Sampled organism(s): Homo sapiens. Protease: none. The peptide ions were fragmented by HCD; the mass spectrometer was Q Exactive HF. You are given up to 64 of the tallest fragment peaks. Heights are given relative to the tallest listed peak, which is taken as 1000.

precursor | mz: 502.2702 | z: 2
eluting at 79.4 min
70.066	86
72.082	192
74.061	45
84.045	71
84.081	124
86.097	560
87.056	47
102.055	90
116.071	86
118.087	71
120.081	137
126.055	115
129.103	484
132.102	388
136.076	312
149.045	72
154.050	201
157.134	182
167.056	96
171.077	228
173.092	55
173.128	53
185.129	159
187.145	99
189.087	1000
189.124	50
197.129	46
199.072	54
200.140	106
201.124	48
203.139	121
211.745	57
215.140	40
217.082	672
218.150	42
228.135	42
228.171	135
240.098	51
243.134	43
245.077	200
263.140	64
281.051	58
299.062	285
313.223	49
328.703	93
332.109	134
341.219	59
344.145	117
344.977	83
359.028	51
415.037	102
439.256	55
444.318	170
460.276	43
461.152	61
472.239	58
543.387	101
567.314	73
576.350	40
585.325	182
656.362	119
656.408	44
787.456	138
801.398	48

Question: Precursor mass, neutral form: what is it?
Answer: That works out to 1002.526 Da: (m/z − 1.00728) × 2.

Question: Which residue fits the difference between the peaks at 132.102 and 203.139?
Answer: Difference 71.037, in line with alanine (A) (residue mass 71.037).

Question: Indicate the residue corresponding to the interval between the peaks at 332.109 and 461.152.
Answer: The gap comes to 129.043. The residue that fits is glutamate (E), residue mass 129.043.

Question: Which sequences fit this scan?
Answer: SEDEVKLAL [secure]

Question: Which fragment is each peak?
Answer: y1 +L (132.102); y2 +A (203.139); y4 +KL (444.318); y5 +V (543.387); y7 +DE (787.456); b2 +SE (217.082); b3 +D (332.109); b4 +E (461.152); b7 +VKL (801.398); y2-H2O (185.129); b2-H2O (199.072); a2 (189.087); int VK (228.171); int ED (245.077); int KLA (313.223); int DEV (344.145); int DEVK (472.239); immonium V (72.082); immonium E-H2O (84.045); immonium K-NH3 (84.081); immonium L/I (86.097); immonium E (102.055)

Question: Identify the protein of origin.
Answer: Heterogeneous nuclear ribonucleoprotein H (HNRNPH1, P31943), residues 63 to 71.

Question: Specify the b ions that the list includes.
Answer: b2, b3, b4 and b7.

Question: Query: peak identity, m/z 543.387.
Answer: What appears at m/z 543.387 is y5, namely the last 5 residues (VKLAL), charge 1+.